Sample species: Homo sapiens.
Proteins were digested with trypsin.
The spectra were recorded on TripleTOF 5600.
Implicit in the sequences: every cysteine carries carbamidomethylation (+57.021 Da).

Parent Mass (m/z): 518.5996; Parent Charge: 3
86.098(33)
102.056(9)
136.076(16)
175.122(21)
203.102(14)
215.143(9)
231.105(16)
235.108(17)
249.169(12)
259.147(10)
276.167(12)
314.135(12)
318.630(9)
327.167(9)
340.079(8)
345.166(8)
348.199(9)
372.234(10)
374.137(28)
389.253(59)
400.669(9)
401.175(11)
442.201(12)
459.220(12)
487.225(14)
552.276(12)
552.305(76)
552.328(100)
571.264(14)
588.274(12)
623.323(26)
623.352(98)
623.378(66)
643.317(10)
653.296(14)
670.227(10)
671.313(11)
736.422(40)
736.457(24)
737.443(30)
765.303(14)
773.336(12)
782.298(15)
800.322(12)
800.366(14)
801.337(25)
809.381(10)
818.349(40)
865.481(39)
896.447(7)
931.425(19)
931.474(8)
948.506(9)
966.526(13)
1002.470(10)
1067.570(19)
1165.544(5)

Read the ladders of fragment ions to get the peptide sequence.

The neutral mass of the precursor (m/z 518.5996, 3+) is 1552.777 Da.

Start at 19.018 (water plus a proton) and follow the y series from the C-terminus:
y1 175.122: +156.104 = R
y2 276.167: +101.045 = T
y3 389.253: +113.086 = L/I
y4 552.305: +163.052 = Y
y5 623.352: +71.047 = A
y6 736.422: +113.070 = L/I
y7 865.481: +129.059 = E
y8 966.526: +101.045 = T
y9 1067.570: +101.044 = T
Going from the last y ion to the whole peptide (MH+): 486.21 = a gap, left open

The b ladder begins at 1.007 (a proton) and is read from the N-terminus:
b 374.137: +373.130 = a gap, left open
b 588.274: +214.137 = perhaps L/I + T (order unknown)
b 818.349: +230.075 = perhaps E + T (order unknown)
b 931.425: +113.076 = L/I
b 1002.470: +71.045 = A
b 1165.544: +163.074 = Y
Mass difference, last b ion to MH+ minus H2O: 370.23 = a gap, left open

Given the precursor mass, the b ion at 374.137 and the y ion at 1067.570 break bonds that are 113.08 apart: L/I

That gives [373.130 Da]LTTELAYLTR; these steps do not settle the rest. Read L as L or I.

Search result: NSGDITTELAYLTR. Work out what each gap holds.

373.130 Da is NSGD, whose residues add up to 373.123.
Peptide mass: 1552.773 Da (calculated).

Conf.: 99%
Interpreted peaks:
623.352: y5
552.305: y4
389.253: y3
818.349: b8
736.422: y6
865.481: y7
86.098: L/I immonium
374.137: b4
801.337: b8-NH3
175.122: y1
931.425: b9
1067.570: y9
235.108: int AY
136.076: Y immonium
231.105: a3
203.102: int TT
966.526: y8
276.167: y2
588.274: b6
671.313: b7-H2O
1002.470: b10
948.506: y8-H2O
102.056: E immonium
1165.544: b11